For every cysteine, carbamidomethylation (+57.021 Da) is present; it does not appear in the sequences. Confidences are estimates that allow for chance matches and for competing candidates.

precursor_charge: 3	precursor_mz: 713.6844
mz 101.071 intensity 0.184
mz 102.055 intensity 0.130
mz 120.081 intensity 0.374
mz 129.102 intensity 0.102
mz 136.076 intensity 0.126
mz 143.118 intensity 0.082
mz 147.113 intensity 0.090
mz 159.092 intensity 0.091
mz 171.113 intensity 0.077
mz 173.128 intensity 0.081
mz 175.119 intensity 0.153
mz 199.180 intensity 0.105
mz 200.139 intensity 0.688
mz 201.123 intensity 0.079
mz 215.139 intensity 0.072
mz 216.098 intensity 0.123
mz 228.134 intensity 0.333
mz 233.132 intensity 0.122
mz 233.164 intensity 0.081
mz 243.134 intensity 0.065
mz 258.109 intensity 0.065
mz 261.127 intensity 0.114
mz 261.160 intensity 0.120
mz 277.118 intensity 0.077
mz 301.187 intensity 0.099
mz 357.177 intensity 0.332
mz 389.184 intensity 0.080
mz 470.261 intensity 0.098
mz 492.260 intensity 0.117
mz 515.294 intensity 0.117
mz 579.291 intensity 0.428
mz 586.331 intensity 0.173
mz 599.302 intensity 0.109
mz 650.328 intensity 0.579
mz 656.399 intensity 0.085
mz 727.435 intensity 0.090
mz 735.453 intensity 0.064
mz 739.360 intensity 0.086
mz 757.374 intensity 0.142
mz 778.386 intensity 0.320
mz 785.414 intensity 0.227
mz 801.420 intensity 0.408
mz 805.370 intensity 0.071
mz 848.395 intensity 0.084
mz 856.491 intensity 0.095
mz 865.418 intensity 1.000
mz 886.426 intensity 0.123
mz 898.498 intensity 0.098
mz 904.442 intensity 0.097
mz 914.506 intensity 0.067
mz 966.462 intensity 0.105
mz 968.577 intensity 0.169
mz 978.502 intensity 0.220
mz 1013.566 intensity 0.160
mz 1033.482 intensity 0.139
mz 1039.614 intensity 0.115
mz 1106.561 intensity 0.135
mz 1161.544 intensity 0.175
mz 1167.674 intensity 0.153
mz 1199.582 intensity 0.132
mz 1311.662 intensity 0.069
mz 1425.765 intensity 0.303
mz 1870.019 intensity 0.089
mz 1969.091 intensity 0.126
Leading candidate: NIELEGTFEQISQASAM(ox)VR, probability 0.99
Calculated mass: 2138.0314 Da
Matched intensity: 68%
Cleavages seen: 14 of 18
Annotated peaks:
- y1, 175.119
- y4, 492.260
- y5, 579.291
- y6, 650.328
- y7, 778.386
- y8, 865.418
- y9, 978.502
- y10, 1106.561
- b2, 228.134
- b3, 357.177
- b4, 470.261
- b5, 599.302
- b7, 757.374
- b8, 904.442
- b9, 1033.482
- b10, 1161.544
- y5-CH4SO, 515.294
- y6-CH4SO, 586.331
- y8-CH4SO, 801.420
- y8-NH3, 848.395
- y9-CH4SO, 914.506
- b7-H2O, 739.360
- b8-H2O, 886.426
- a2, 200.139
- int. IS-CO, 173.128
- int. IS, 201.123
- int. IE-CO, 215.139
- int. SQ, 216.098
- int. IE, 243.134
- int. EQ, 258.109
- int. FE, 277.118
- Imm-Q, 101.071
- Imm-E, 102.055
- Imm-F, 120.081

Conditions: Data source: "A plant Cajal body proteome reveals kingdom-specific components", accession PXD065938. Derived from Nicotiana benthamiana. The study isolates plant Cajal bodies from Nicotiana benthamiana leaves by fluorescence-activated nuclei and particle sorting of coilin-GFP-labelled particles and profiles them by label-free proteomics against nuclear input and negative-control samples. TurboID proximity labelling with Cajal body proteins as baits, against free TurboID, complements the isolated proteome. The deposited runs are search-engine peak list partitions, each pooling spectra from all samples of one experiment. Sample details: material: leaf nuclear fractions and isolated Cajal bodies; extract: fluorescence-activated sorted nuclei and particles, crosslink reversed; method: label-free, Orbitrap Exploris 480, top20 HCD; pooled peak list. The proteins were cleaved with trypsin. Multiply charged fragments may be listed at their singly charged m/z, since the data were charge-deconvoluted.